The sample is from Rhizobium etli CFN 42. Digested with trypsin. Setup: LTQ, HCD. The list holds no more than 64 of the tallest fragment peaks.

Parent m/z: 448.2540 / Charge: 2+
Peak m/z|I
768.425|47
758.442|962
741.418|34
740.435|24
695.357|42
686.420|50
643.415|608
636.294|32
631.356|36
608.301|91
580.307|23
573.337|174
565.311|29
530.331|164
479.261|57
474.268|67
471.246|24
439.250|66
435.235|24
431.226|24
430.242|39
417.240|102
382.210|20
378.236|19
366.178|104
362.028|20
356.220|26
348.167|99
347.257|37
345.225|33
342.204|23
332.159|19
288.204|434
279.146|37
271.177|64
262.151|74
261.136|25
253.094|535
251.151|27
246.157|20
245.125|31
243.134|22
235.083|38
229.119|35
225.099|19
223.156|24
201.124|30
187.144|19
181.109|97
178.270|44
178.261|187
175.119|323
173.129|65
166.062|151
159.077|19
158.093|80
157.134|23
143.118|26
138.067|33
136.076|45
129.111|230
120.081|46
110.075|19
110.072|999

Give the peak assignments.
mz,ion
175.119,y1 +R
288.204,y2 +L
530.331,y4 +LE
643.415,y5 +L
758.442,y6 +D
253.094,b2 +HD
366.178,b3 +L
479.261,b4 +L
608.301,b5 +E
158.093,y1-NH3
271.177,y2-NH3
740.435,y6-H2O
741.418,y6-NH3
235.083,b2-H2O
348.167,b3-H2O
225.099,a2
580.307,a5
439.250,precursor-H2O^2
201.124,DL-CO internal
229.119,DL internal
243.134,LE internal
342.204,DLL internal
356.220,LLE internal
471.246,DLLE internal
110.072,imm. H

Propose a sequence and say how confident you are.
1. HDLLELR (confident, 99%)

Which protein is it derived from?
Hypothetical conserved protein (RHE_CH02007, Q2K8P4), residues 41 to 47.

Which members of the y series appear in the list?
y1, y2, y4, y5 and y6.